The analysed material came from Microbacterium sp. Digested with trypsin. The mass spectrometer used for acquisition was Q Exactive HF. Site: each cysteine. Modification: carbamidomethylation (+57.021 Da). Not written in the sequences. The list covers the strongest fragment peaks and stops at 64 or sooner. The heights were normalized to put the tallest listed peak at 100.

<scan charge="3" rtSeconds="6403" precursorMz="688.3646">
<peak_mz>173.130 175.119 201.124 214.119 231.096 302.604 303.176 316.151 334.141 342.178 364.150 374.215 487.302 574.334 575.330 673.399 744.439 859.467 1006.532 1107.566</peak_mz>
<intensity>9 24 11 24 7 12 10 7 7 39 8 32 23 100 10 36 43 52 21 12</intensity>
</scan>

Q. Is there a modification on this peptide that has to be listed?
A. No.

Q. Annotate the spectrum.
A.
y1 +R: 175.119
y2 +Q: 303.176
y3 +A: 374.215
y4 +L: 487.302
y5 +S: 574.334
y6 +V: 673.399
y7 +A: 744.439
y8 +D: 859.467
y9 +F: 1006.532
b2 +VN: 214.119
b3 +Q: 342.178
internal-SL-28: 173.130
internal-SL: 201.124
internal-TE: 231.096
internal-FDA: 334.141
internal-TFD: 364.150

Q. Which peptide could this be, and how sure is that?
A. VNQIGTLTETFDAVSLAQR (0.99)

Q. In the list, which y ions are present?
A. y1, y2, y3, y4, y5, y6, y7, y8 and y9.

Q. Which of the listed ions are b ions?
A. b2 and b3.

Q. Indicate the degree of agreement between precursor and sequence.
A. Theoretical m/z = 688.3638, thus error = +1.2 ppm.

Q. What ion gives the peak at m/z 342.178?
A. The peak at m/z 342.178 is assigned to b3, which represents the first 3 residues (VNQ), charge 1+.